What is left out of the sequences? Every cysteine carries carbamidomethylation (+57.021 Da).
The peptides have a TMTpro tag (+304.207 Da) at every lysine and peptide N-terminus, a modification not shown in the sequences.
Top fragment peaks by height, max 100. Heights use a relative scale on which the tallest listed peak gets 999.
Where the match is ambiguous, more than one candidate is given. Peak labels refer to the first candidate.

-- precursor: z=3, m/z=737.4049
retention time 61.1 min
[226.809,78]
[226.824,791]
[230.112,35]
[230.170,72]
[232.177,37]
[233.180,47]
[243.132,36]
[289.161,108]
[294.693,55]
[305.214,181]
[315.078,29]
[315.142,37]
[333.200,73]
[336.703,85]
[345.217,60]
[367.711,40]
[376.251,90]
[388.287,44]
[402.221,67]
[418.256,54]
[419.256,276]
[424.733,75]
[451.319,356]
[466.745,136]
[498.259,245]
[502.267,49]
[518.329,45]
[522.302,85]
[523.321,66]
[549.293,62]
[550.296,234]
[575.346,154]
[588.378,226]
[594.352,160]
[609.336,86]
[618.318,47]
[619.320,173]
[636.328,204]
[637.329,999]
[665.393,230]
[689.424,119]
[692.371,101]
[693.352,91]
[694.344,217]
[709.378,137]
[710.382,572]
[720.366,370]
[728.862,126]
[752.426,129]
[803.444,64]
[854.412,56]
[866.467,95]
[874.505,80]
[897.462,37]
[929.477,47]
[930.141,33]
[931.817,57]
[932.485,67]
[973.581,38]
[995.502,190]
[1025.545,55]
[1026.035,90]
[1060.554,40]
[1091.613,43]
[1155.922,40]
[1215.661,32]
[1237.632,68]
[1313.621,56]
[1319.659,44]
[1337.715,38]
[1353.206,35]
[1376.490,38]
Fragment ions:
451.32 y1 +K
588.38 y2 +H
294.69 y2^2
689.42 y3 +T
345.22 y3^2
874.51 y5 +NA
973.58 y6 +V
376.25 b1 +A
523.32 b2 +F
594.35 b3 +A
665.39 b4 +A
752.43 b5 +S
866.47 b6 +N
995.50 b7 +E
1237.63 b9 +LE
336.70 y3-NH3^2
230.11 AAS internal
305.21 intact tag
Candidate peptides:
- AFAASNELEVNATHK: 0.99
Modifications: only the fixed ones; Theoretical neutral mass: 2209.1988 Da; Matched intensity: 25%; Bond coverage: 12 of 14; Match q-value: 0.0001; Residues whose order the peaks leave open: L8-E9, N11-A12

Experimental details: The digest was prepared with trypsin. Spectra from Orbitrap Fusion Lumos.